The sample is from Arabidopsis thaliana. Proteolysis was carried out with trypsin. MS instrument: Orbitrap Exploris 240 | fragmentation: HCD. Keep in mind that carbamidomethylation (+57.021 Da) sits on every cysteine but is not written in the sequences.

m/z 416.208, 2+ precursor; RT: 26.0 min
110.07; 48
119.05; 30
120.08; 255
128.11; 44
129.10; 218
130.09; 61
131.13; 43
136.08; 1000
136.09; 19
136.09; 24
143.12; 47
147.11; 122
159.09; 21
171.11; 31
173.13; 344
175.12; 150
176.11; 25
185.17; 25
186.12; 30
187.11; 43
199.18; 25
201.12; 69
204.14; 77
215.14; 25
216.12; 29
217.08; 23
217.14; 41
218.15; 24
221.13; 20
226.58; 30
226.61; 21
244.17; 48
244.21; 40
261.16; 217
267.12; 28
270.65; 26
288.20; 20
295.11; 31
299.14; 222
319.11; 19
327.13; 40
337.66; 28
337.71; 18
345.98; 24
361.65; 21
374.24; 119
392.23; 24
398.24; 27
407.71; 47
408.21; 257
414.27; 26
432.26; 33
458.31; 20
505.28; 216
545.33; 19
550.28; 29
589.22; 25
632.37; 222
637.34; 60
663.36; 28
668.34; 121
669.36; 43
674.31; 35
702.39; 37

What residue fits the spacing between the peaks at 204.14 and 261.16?
The two peaks differ by 57.02; this matches glycine (G), residue mass 57.02.

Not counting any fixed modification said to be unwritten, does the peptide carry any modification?
None to report.

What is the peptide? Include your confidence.
  YYMLGGK (confidence 99%)

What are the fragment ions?
129.10 is y1-H2O, 130.09 is y1-NH3, 136.08 is immonium Y, 143.12 is internal LG-CO, 147.11 is y1, 171.11 is internal LG, 186.12 is y2-H2O, 187.11 is y2-NH3, 204.14 is y2, 261.16 is y3, 267.12 is internal YM-CO, 295.11 is internal YM, 299.14 is a2, 327.13 is b2, 374.24 is y4, 505.28 is y5, 668.34 is y6

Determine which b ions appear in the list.
b2.

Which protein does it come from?
ATPase GET3B (GET3B, A1L4Y1), residues 89 to 95; number of other genes with the same peptide: 2.